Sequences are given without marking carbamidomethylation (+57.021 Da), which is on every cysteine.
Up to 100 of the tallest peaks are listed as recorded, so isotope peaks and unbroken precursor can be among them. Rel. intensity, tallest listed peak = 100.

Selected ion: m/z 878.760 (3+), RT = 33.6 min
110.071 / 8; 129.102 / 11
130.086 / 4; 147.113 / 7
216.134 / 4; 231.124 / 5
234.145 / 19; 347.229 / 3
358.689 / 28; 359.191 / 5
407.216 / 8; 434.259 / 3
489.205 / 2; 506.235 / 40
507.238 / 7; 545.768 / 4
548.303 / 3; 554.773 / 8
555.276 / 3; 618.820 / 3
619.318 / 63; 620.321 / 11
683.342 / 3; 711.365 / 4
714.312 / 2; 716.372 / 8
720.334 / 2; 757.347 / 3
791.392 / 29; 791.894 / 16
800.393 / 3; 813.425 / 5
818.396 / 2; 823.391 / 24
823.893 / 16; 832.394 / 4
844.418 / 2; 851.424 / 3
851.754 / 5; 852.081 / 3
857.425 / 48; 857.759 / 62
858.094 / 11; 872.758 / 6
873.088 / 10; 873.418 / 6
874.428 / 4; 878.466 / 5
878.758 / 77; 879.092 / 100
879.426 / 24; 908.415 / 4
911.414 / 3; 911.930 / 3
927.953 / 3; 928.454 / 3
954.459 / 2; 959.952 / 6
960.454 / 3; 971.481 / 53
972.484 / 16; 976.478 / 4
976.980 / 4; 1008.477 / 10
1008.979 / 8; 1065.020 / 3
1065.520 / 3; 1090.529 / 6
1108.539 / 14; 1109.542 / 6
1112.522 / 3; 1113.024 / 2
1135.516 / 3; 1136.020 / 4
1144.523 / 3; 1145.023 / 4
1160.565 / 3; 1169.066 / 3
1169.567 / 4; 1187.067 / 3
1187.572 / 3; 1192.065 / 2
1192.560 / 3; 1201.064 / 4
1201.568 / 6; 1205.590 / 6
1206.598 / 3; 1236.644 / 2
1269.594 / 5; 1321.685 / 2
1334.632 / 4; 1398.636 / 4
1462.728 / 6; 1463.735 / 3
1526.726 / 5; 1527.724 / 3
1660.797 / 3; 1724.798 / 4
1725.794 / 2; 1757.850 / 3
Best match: RSFDIPPPPM[+15.9949]DEKHPYYNSISK
ID confidence: 0.99
Chemical formula: C119H176N30O36S
Calculated mass: 2633.2584 Da
Organism: Homo sapiens
Neutral mass: 2633.258 Da
Order not fixed by the main ion series: R1-D4, P9-D11, P15-Y16
Assigned peaks:
y1 147.113
y2 234.145
y3 347.229
y4 434.259
y5 548.303
y6 711.365
y8 971.481
y9 1108.539
y9^2 554.773
y10 1236.644
y10^2 618.820
y11^2 683.342
y14 1724.798
y16^2 959.952
y17^2 1008.477
y18^2 1065.020
b4 506.235
b5 619.318
b6 716.372
b6^2 358.689
b7 813.425
b7^2 407.216
b11 1269.594
b12 1398.636
b13 1526.726
b14^2 832.394
b19^2 1144.523
b20^2 1201.064
y1-H2O 129.102
y1-NH3 130.086
y2-H2O 216.134
y8-NH3 954.459
y9-H2O 1090.529
y9-H2O^2 545.768
y14-CH4SO 1660.797
y15-CH4SO 1757.850
y16-CH4SO^2 927.953
y17-CH4SO^2 976.478
y20-H2O^2 1187.067
b4-NH3 489.205
b11-CH4SO 1205.590
b12-CH4SO 1334.632
b13-CH4SO 1462.728
b14-H2O^2 823.391
b19-H2O^2 1135.516
b20-H2O^2 1192.065
prec-CH4SO^3 857.425
prec-H2O^3 872.758
prec^3 878.758
PPM[+15.9949]DEK internal 714.312
Imm-H 110.071
b6^2 iso1 359.191
b4 iso1 507.238
y9^2 iso1 555.276
b5 iso1 620.321
b14-H2O^2 iso1 823.893
prec-CH4SO^3 iso1 857.759
prec-CH4SO^3 iso2 858.094
prec-H2O^3 iso1 873.088
prec-H2O^3 iso2 873.418
prec^3 iso1 879.092
prec^3 iso2 879.426
y16-CH4SO^2 iso1 928.454
y16^2 iso1 960.454
y8 iso1 972.484
y17-CH4SO^2 iso1 976.980
y17^2 iso1 1008.979
y18^2 iso1 1065.520
y9 iso1 1109.542
b19-H2O^2 iso1 1136.020
b19^2 iso1 1145.023
y20-H2O^2 iso1 1187.572
b20-H2O^2 iso1 1192.560
b20^2 iso1 1201.568
b11-CH4SO iso1 1206.598
b13-CH4SO iso1 1463.735
b13 iso1 1527.724
y14 iso1 1725.794

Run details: Sample organism: Homo sapiens. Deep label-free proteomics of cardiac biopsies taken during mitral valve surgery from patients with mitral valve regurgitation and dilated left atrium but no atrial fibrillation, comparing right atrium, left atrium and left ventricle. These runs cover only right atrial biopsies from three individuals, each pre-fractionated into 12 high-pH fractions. Sample details: material: right atrium biopsy; clinical group: mitral valve regurgitation; fraction: 4. Proteolytic enzyme: trypsin. Data were collected with HCD fragmentation on Q Exactive.